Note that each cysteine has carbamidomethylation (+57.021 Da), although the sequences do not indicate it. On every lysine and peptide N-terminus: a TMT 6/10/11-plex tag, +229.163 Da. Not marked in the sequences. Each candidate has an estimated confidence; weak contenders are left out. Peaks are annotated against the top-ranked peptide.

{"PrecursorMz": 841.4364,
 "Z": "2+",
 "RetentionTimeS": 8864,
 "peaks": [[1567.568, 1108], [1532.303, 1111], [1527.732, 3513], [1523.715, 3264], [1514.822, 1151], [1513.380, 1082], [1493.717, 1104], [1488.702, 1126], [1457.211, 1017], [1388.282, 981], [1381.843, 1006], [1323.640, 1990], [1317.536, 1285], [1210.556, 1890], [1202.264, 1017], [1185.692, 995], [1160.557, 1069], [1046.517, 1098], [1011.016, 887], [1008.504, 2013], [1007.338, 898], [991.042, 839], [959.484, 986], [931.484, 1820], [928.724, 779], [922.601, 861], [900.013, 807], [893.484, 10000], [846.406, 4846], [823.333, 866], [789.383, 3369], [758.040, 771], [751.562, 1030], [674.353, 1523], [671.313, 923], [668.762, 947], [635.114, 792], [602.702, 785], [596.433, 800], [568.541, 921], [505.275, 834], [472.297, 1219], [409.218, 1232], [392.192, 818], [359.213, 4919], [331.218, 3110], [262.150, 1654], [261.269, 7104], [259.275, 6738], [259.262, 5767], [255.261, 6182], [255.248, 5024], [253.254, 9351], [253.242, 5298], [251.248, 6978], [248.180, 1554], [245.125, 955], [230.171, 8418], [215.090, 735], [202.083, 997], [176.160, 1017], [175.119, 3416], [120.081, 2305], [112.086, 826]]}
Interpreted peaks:
  175.12 y_1
  262.15 y_2
  409.22 y_3
  893.48 y_8
  1008.50 y_9
  1210.56 y_11
  1323.64 y_12
  359.21 b_1
  472.30 b_2
  674.35 b_4
  789.38 b_5
  846.41 b_6
  959.48 b_7
  1046.52 b_8
  1160.56 b_9
  245.13 y_2-NH3
  392.19 y_3-NH3
  505.28 y_4-NH3
  331.22 a_1
  931.48 a_7
  112.09 immonium R-NH3
  120.08 immonium F
  230.17 cleaved tag
Ranked matches:
1) ELSDDGLSNLFSR, 99%
Intensity explained: 40% | Cleavages seen: 11 of 12 | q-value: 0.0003 | Protein's organism: Mytilus galloprovincialis

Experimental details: Species sampled: Mytilus galloprovincialis. The study tests how two cryoprotectants, dimethyl sulfoxide and ethylene glycol, affect Mediterranean mussel oocytes, either alone with flash freezing or followed by monitored slow freezing, against seawater controls. Oocytes from four females were split into five treatments. The 20 samples were TMT-labelled and pooled, so each run holds a mix of conditions. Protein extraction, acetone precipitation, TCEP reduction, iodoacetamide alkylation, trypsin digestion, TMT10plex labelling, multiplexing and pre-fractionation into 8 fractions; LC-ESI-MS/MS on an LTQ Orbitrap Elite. Experimental condition: material: oocytes; multiplexed conditions: seawater control, DMSO 1.5 M, ethylene glycol 1.5 M, each cryoprotectant with flash freezing or monitored slow freezing; fraction: 4. Enzyme used for proteolysis: trypsin. These spectra were measured on LTQ Orbitrap Elite.